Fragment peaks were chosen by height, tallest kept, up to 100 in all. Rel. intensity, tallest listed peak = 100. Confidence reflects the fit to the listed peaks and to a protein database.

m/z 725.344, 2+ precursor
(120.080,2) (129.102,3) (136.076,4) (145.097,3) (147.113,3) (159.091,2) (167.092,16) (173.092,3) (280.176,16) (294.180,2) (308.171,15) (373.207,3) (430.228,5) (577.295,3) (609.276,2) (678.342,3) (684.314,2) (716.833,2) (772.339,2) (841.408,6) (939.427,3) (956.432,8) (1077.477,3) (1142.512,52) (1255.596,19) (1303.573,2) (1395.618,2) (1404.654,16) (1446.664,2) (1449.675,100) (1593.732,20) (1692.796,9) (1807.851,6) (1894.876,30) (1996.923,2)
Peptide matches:
1. H[+57.0215]LWDYTFGPEK (prob. 0.70)
2. [+57.0215]-HLWDYTFGPEK (prob. 0.20)
Measured neutral mass: 1448.673 Da
Ion assignments under the best match: immonium F 120.080 | y1-H2O 129.102 | immonium Y 136.076 | y1 147.113 | immonium W 159.091 | a1 167.092 | a2 280.176 | b2 308.171 | y3 373.207 | y4 430.228 | y5 577.295 | b4 609.276 | y6 678.342 | precursor-NH3²⁺ 716.833 | b5 772.339 | y7 841.408 | y8 956.432 | b8 1077.477 | y9 1142.512 | y10 1255.596 | b10 1303.573 | precursor 1449.675

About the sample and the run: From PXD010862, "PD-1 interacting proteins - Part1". The biological source of the sample is Mus musculus. Protease: trypsin. Spectra from Orbitrap Fusion Lumos. Note that fragments of known charge are reported as if singly charged.